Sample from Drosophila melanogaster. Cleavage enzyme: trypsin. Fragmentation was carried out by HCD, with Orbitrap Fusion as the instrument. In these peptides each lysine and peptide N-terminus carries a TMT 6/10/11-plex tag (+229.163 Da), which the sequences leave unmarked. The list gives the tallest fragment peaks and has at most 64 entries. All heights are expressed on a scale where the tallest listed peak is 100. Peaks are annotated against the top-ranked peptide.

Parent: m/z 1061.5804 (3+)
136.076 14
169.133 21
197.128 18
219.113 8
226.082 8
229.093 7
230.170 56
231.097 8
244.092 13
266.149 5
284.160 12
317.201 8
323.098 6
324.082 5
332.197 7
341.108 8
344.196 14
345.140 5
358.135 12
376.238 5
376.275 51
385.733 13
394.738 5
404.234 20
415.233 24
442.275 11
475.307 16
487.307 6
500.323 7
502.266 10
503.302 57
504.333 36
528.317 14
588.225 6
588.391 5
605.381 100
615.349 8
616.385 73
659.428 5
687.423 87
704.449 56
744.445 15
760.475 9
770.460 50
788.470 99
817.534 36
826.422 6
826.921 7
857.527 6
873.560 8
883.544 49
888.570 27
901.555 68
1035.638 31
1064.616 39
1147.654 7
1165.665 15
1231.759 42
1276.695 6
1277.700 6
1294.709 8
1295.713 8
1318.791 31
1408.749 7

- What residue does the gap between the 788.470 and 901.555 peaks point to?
  Peak-to-peak difference 113.085; matches leucine or isoleucine (L/I), residue mass 113.084.

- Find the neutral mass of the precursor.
  From (m/z − 1.00728) × 3 we get 3181.719 Da.

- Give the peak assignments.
  136.076: imm Y
169.133: internal PV-CO
197.128: internal PV
219.113: internal FA
226.082: internal EN-H2O
229.093: internal NN
230.170: cleaved tag
231.097: internal TE
244.092: internal EN
266.149: internal VSP-H2O
284.160: internal VSP
317.201: b1
332.197: internal FAL
344.196: internal PVF
345.140: internal TEN
358.135: internal ENN
376.238: a2
376.275: y1
404.234: b2
415.233: internal PVFA
475.307: a3
487.307: y2-NH3
503.302: b3
504.333: y2
528.317: internal PVFAL
588.391: a4
605.381: y3
616.385: b4
659.428: a5
687.423: b5
704.449: y4
760.475: a6
770.460: b6-H2O
788.470: b6
817.534: y5
873.560: a7
883.544: b7-H2O
888.570: y6
901.555: b7
1035.638: y7
1064.616: b8
1147.654: b9-H2O
1165.665: b9
1231.759: y9
1276.695: b10-H2O
1277.700: b10-H2O M+1
1294.709: b10
1295.713: b10 M+1
1318.791: y10
1408.749: b11

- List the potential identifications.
  SSVLATLYTENNENVSPVFALVTQK
Confidence: 0.99
Could also be: none

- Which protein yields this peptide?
  Aminopeptidase (Dmel\CG31198, Q8IN25), residues 810 to 834.